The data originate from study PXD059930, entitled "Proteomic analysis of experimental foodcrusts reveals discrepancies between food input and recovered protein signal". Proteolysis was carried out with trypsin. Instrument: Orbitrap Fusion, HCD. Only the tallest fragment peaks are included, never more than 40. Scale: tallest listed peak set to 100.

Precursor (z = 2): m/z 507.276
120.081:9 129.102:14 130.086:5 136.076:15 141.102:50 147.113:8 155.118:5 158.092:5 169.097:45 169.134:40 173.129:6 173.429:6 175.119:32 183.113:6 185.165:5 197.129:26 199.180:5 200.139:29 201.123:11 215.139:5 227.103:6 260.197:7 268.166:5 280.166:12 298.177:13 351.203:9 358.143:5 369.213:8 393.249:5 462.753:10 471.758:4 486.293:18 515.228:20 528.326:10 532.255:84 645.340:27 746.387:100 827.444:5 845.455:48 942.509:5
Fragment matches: 141.102 a2 | 158.092 y1-17 | 169.097 b2 | 169.134 internal PV-28 | 173.129 internal VT-28 | 175.119 y1 | 183.113 internal VT-18 | 197.129 internal PV | 201.123 internal VT | 215.139 internal TL | 268.166 b3 | 280.166 internal PVT-18 | 298.177 internal PVT | 351.203 b4-18 | 358.143 internal PME | 369.213 b4 | 462.753 y8-18^2 | 471.758 y8^2 | 515.228 y4-17 | 532.255 y4 | 645.340 y5 | 746.387 y6 | 827.444 y7-18 | 845.455 y7 | 942.509 y8
Suggested sequence: APVTLPMER [high, 99%]
Monoisotopic mass: 1012.5376 Da | Matched intensity: 80% | Backbone bonds with an ion: 6 of 8 | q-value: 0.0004